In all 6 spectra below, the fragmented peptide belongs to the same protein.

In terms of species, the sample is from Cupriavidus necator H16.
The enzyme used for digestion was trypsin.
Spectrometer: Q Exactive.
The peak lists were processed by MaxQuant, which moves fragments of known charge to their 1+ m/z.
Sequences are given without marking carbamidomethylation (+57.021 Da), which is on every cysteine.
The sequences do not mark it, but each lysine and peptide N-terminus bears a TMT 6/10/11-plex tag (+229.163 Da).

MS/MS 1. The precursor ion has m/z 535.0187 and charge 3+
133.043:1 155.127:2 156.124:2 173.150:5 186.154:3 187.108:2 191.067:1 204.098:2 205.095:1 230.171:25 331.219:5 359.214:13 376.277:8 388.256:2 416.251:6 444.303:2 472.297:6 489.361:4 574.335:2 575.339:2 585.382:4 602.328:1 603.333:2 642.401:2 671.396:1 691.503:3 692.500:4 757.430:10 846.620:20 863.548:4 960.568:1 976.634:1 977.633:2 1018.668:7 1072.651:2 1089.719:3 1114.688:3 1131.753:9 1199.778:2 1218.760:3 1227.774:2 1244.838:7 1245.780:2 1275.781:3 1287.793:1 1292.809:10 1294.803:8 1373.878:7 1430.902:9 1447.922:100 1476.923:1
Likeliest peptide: EILGDKLK
Confidence: very high, 99%
Close rivals: none
Peak labels: tag ion (230.171), a1 (331.219), b1 (359.214), y1 (376.277), a2 (444.303), b2 (472.297), y2 (489.361), b3 (585.382), b4 (642.401), b5 (757.430), y3 (846.620), y5 (1018.668), b6 (1114.688), y6 (1131.753), a7 (1199.778), b7 (1227.774), y7 (1244.838)

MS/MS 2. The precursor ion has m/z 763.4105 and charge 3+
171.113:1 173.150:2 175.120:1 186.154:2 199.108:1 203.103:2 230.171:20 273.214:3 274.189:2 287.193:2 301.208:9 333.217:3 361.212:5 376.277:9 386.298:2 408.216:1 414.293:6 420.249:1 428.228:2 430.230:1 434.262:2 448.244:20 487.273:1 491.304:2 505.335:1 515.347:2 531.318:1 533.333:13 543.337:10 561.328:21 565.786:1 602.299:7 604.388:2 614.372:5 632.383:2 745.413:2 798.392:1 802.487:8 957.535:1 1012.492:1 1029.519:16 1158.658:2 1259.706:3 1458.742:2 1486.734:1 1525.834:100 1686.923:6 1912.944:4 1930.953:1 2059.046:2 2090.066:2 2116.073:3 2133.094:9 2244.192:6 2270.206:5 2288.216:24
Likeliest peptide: GAEDGRVDTPTGTPTLDK
Confidence: very high, 99%
Close rivals: none
Peak labels: tag ion (230.171), b1 (287.193), y1 (376.277), b6(2+) (408.216), b3 (487.273), y2 (491.304), b9(2+) (565.786), b4 (602.299), y3 (604.388), b6-NH3 (798.392), y5 (802.487), b8-NH3 (1012.492), b8 (1029.519), y9 (1158.658), y10 (1259.706), a13 (1458.742), b13 (1486.734), y14 (1686.923), b17 (1912.944), prec (2288.216)

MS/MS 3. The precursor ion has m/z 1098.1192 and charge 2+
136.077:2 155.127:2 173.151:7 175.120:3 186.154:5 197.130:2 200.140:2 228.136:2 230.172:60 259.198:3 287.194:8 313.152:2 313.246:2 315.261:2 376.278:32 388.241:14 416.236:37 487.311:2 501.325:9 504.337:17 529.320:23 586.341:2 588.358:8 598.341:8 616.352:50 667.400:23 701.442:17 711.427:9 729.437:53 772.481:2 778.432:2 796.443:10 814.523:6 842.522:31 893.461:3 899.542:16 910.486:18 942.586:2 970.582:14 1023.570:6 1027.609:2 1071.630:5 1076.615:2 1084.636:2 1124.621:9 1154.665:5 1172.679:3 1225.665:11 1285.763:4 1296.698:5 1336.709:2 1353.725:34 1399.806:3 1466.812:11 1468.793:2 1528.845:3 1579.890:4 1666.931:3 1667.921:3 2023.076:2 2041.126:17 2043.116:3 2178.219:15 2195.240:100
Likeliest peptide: GELSLIGATTLNEYQK
Confidence: very high, 99%
Close rivals: none
Peak labels: Imm-Y (136.077), int(LN-CO) (200.140), int(LN) (228.136), tag ion (230.172), a1 (259.198), b1 (287.194), y1 (376.278), a2 (388.241), b2 (416.236), y2-NH3 (487.311), a3 (501.325), y2 (504.337), b3 (529.320), a4 (588.358), b4-H2O (598.341), b4 (616.352), y3 (667.400), a5 (701.442), b5-H2O (711.427), b5 (729.437), y4-H2O (778.432), y4 (796.443), a6 (814.523), b6 (842.522), y5-NH3 (893.461), b7 (899.542), y5 (910.486), a8 (942.586), b8 (970.582), y6 (1023.570), b9 (1071.630), y7 (1124.621), b10-H2O (1154.665), b10 (1172.679), y8 (1225.665), b11 (1285.763), y9 (1296.698), y10-NH3 (1336.709), y10 (1353.725), b12 (1399.806), y11 (1466.812), b13 (1528.845), y12 (1579.890), y13 (1666.931), y13 iso1 (1667.921), prec (2195.240)

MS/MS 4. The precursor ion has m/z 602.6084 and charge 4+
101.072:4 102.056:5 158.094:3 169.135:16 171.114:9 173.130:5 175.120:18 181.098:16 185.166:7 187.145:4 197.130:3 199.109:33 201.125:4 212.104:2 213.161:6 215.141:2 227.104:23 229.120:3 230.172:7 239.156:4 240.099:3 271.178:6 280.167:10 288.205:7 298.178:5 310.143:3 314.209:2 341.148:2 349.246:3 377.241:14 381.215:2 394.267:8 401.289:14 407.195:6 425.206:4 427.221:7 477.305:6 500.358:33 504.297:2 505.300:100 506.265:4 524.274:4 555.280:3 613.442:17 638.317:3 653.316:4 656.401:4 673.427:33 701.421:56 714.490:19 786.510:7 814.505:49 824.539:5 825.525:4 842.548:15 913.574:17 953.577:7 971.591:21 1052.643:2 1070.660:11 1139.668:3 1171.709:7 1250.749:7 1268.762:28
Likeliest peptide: FQPVLVPEPTVEQTIVILR
Confidence: very high, 99%
Close rivals: none
Peak labels: Imm-Q (101.072), Imm-E (102.056), y1-NH3 (158.094), int(PV-CO) (169.135), int(PT-CO) (171.114), int(TV-CO) (173.130), y1 (175.120), int(PT-H2O) (181.098), int(VL-CO) (185.166), int(TI-CO) (187.145), int(PV) (197.130), int(PT) (199.109), int(TV) (201.125), int(VL) (213.161), int(TI) (215.141), int(PE) (227.104), int(VE) (229.120), tag ion (230.172), y2-NH3 (271.178), int(PTV-H2O) (280.167), y2 (288.205), int(PTV) (298.178), int(TIV) (314.209), a1 (349.246), b1 (377.241), y3 (401.289), int(PEPT) (425.206), int(EPTV) (427.221), a2 (477.305), y4 (500.358), b2 (505.300), int(PEPTV) (524.274), int(PTVEQ) (555.280), y5 (613.442), int(PEPTVE) (653.316), a4 (673.427), b4 (701.421), y6 (714.490), a5 (786.510), b5 (814.505), y7-H2O (824.539), y7-NH3 (825.525), y7 (842.548), b6 (913.574), y8-H2O (953.577), y8 (971.591), y9-H2O (1052.643), y9 (1070.660), b8 (1139.668), y10 (1171.709), y11-H2O (1250.749), y11 (1268.762)

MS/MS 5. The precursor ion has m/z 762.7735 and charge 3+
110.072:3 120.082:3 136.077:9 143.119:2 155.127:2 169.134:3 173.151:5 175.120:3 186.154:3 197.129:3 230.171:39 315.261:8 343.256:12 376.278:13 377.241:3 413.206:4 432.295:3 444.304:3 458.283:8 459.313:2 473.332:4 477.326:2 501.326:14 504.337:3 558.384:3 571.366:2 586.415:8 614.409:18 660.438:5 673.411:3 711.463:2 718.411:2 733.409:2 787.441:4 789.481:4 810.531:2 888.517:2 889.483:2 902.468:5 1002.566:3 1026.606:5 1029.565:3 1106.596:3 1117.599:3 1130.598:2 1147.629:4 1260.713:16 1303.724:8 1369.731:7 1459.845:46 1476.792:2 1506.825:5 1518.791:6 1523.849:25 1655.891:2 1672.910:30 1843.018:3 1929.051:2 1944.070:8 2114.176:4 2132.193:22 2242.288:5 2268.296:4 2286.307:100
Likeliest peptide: LTGIPVTDLTQEERQK
Confidence: very high, 99%
Close rivals: none
Peak labels: tag ion (230.171), a1 (315.261), b1 (343.256), y1 (376.278), int(PVTD) (413.206), b2 (444.304), a3 (473.332), b3 (501.326), y2 (504.337), a4 (586.415), b4 (614.409), y3 (660.438), b5 (711.463), y4 (789.481), b6 (810.531), b8 (1026.606), y6-NH3 (1029.565), y7-NH3 (1130.598), y7 (1147.629), y8 (1260.713), y10 (1476.792), y12-NH3 (1655.891), y12 (1672.910), y14 (1843.018), y15 (1944.070), prec (2286.307)

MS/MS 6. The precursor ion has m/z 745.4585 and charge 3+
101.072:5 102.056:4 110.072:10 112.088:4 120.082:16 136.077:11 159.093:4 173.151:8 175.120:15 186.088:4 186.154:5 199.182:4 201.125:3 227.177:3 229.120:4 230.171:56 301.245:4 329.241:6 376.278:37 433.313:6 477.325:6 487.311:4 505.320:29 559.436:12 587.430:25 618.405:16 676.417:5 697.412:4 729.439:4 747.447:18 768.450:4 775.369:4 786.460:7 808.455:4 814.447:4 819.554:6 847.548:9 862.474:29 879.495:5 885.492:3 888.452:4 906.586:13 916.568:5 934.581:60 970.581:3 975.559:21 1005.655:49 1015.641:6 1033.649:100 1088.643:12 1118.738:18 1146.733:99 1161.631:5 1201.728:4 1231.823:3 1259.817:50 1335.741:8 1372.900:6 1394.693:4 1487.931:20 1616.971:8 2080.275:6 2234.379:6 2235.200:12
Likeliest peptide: KPYSVILLDEIEK
Confidence: very high, 99%
Close rivals: none
Peak labels: Imm-E (102.056), Imm-Y (136.077), int(IL-CO) (199.182), int(LD-CO) (201.125), int(IL) (227.177), int(LD) (229.120), tag ion (230.171), y1 (376.278), y2-H2O (487.311), y2 (505.320), a1 (559.436), b1 (587.430), y3 (618.405), y4-H2O (729.439), y4 (747.447), a3 (819.554), b3 (847.548), y5 (862.474), a4 (906.586), b4-H2O (916.568), b4 (934.581), y6 (975.559), a5 (1005.655), b5-H2O (1015.641), b5 (1033.649), y7 (1088.643), a6 (1118.738), b6 (1146.733), y8 (1201.728), a7 (1231.823), b7 (1259.817), b8 (1372.900), b9 (1487.931), b10 (1616.971), prec (2234.379)

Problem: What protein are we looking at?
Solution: ATP-dependent Clp protease ATP-binding subunit (clpC2, Q0K1F3).

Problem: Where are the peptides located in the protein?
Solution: GAEDGRVDTPTGTPTLDK (232-249), GELSLIGATTLNEYQK (394-409), FQPVLVPEPTVEQTIVILR (421-439), LTGIPVTDLTQEERQK (570-585), KPYSVILLDEIEK (696-708), EILGDKLK (864-871).

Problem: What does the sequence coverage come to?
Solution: 10% (90 of 924 residues).